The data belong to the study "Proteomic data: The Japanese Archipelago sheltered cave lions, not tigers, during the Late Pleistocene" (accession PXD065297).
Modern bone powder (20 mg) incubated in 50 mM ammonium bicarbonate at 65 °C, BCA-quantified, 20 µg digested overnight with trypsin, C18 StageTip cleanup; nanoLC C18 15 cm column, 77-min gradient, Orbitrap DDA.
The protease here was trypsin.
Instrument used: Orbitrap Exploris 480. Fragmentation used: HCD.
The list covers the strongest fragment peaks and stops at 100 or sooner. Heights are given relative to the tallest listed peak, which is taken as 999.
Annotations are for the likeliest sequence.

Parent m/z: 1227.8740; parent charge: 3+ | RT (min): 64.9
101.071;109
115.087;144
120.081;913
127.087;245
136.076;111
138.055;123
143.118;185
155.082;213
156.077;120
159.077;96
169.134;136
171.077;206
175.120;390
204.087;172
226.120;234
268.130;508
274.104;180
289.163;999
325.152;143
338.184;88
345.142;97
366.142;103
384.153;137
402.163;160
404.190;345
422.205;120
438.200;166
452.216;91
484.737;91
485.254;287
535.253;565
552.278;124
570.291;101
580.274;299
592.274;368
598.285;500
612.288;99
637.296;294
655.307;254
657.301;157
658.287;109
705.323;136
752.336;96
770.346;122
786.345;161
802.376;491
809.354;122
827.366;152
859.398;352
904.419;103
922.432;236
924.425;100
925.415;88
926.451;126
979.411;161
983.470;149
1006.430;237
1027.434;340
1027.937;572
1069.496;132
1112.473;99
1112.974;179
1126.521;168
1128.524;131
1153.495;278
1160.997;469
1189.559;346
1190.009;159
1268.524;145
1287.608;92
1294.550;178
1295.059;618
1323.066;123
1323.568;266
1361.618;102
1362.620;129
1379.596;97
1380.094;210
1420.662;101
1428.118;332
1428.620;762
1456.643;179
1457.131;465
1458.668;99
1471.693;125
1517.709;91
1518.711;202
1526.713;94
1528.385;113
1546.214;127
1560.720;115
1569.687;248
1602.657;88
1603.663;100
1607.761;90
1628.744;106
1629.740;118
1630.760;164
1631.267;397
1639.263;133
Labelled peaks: y1 (175.120) | y2 (338.184) | y3 (485.254) | y5 (657.301) | y6 (786.345) | y8 (1006.430) | y9 (1153.495) | y10 (1268.524) | y14 (1602.657) | y19(2+) (1027.434) | y21(2+) (1112.473) | y22(2+) (1160.997) | y25(2+) (1294.550) | y26(2+) (1323.066) | y27(2+) (1379.596) | y28(2+) (1428.118) | y29(2+) (1456.643) | b9 (770.346) | b10 (827.366) | b11 (924.425) | b16 (1361.618) | b17 (1458.668) | b19 (1628.744) | b9-H2O (752.336) | b10-H2O (809.354) | internal-GPA (226.120) | internal-GPP(ox) (268.130) | internal-GPP(ox)G (325.152) | internal-P(ox)GPP(ox)G (438.200) | internal-PP(ox)GPS (452.216) | internal-PP(ox)GPP(ox)G (535.253) | imm Q (101.071) | imm F (120.081) | imm Y (136.076) | y19(2+) isotope (1027.937) | y21(2+) isotope (1112.974) | y26(2+) isotope (1323.568) | b16 isotope (1362.620) | y27(2+) isotope (1380.094) | y28(2+) isotope (1428.620) | y14 isotope (1603.663) | b19 isotope (1629.740)
First choice: GSQGSQGPAGPP(ox)GPP(ox)GPP(ox)GPP(ox)GPSGGGYDFGYEGDFYR
Assignment confidence: very low, 35%
Close rivals: something else (moderate, 65%)